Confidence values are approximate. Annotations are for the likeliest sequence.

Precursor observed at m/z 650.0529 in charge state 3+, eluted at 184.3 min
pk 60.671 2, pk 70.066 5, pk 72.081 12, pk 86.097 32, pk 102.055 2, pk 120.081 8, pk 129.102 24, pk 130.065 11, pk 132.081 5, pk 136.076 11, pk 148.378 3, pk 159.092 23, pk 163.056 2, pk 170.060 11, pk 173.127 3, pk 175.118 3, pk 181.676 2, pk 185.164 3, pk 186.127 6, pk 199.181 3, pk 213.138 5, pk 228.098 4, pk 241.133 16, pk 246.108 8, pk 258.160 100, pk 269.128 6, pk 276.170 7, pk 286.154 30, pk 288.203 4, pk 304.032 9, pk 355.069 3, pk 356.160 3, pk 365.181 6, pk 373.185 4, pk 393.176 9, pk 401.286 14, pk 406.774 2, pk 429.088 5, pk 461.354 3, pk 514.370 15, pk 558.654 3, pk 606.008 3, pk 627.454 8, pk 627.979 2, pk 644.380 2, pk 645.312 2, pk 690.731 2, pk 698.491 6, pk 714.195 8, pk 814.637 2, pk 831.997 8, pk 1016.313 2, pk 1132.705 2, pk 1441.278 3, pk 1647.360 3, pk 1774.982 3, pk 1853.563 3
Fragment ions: y1 +R = 175.12, y2 +L = 288.20, y3 +L = 401.29, y4 +I = 514.37, y5 +L = 627.45, y6 +A = 698.49, y15 2+ = 832.00, b2 +WV = 286.15, b3 +S = 373.19, a2 = 258.16, prec-NH3 3+ = 644.38, int(SSA-H2O) = 228.10, int(SSA) = 246.11, int(FK) = 276.17, int(SSAF) = 393.18, imm P = 70.07, imm V = 72.08, imm L/I = 86.10, imm F = 120.08, imm Y = 136.08, imm W = 159.09
Rank 1: WVSSAFKPLAYALILLR (0.99)
Mods: none
Mass error: +1.2 ppm
Matched intensity: 64%
Cleavages seen: 8 of 16
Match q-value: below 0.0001
Source protein: Alpha-amylase (CNAG_03146, J9VPG5)
Taxon: Cryptococcus neoformans
Observed mass: 1947.137 Da
Stretches of unproven order: W1-V2, S4-Y11

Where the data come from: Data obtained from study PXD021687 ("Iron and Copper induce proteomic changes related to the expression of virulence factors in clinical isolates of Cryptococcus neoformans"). Sampled organism(s): Cryptococcus neoformans VNI. Sample details: strain: clinical isolate 2807 (VNI); material: cytoplasmic protein extract of yeast cells; medium: minimal medium. Protease used: trypsin. The instrument used was Q Exactive HF.